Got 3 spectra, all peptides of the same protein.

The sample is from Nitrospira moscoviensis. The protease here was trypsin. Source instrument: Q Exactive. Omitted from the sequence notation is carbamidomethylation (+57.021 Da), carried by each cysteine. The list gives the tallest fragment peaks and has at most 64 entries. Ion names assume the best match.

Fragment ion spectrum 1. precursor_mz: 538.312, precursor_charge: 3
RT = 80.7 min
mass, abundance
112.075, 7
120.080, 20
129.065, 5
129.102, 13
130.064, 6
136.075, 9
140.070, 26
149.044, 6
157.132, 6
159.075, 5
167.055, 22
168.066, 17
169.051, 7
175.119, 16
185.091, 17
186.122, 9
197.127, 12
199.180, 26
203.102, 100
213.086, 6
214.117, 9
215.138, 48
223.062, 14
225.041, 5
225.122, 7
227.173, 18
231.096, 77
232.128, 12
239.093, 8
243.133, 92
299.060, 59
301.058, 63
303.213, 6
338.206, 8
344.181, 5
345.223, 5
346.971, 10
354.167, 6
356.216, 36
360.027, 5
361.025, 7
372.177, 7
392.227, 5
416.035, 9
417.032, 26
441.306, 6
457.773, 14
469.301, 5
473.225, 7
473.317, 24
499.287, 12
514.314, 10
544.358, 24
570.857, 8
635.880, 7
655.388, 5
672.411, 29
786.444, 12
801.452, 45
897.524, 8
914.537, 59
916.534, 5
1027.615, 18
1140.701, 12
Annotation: 303.213 y2; 473.317 y4; 544.358 y5; 672.411 y6; 801.452 y7; 914.537 y8; 457.773 y8++; 1027.615 y9; 514.314 y9++; 1140.701 y10; 570.857 y10++; 231.096 b2; 344.181 b3; 473.225 b4; 129.102 y1-H2O; 655.388 y6-NH3; 392.227 y7-H2O++; 213.086 b2-H2O; 203.102 a2; 338.206 int IEL-H2O; 354.167 int EIE-H2O; 356.216 int IEL; 372.177 int EIE; 469.301 int IELI
Ranking:
* TEIELILEQAGIRK, 99%

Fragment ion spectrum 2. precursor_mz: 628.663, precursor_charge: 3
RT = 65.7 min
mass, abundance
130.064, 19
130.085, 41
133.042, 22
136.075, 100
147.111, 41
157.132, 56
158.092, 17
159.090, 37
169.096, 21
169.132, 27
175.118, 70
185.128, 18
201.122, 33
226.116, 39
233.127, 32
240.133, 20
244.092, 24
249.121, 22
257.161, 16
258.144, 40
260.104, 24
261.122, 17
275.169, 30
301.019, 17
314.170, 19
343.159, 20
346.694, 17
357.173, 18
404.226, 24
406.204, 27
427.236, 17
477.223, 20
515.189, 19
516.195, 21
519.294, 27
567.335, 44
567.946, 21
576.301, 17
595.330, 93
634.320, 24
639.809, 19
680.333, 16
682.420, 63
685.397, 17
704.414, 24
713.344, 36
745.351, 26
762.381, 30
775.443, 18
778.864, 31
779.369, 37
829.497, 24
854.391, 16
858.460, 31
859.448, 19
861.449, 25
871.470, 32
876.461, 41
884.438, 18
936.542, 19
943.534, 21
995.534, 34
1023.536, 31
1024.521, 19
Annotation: 147.111 y1; 275.169 y2; 406.204 y3; 519.294 y4; 634.320 y5; 762.381 y6; 861.449 y7; 427.236 b4; 595.330 b6; 346.694 b7++; 876.461 b9; 1023.536 b10; 130.085 y1-NH3; 257.161 y2-H2O; 258.144 y2-NH3; 745.351 y6-NH3; 884.438 y16-NH3++; 858.460 b9-H2O; 859.448 b9-NH3; 567.335 a6; 995.534 a10; 343.159 int VQD; 357.173 int QDL
Ranking:
* VNGRPAPPSFVQDLMQK, 99%

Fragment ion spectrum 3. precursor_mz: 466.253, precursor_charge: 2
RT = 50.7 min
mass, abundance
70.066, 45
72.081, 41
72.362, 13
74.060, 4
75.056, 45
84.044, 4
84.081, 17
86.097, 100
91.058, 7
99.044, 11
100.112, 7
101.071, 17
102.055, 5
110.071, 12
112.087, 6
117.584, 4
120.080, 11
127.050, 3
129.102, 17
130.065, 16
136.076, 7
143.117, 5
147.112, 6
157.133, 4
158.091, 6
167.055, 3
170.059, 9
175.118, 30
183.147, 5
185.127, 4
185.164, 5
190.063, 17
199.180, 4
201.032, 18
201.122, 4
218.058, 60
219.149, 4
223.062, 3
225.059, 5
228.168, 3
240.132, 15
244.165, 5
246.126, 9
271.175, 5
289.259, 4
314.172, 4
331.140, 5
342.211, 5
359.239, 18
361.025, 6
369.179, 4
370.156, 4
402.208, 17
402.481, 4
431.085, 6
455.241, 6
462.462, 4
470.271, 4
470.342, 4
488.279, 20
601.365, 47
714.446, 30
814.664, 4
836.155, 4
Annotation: 175.118 y1; 359.239 y3; 488.279 y4; 601.365 y5; 714.446 y6; 218.058 b2; 331.140 b3; 158.091 y1-NH3; 271.175 y2-NH3; 342.211 y3-NH3; 470.271 y4-H2O; 190.063 a2; 157.133 int AL-CO; 185.127 int AL; 314.172 int LEA; 84.044 imm. E-H2O; 86.097 imm. L/I; 102.055 imm. E; 112.087 imm. R-NH3
Ranking:
* GCILEALR, 99%

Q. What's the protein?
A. Putative beta-phosphoglucomutase (NITMOv2_1428, A0A0K2GA83).

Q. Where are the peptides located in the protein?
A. GCILEALR (50-57), VNGRPAPPSFVQDLMQK (58-74), TEIELILEQAGIRK (115-128).

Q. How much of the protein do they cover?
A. The coverage comes to 39 of 228 residues, or 17%.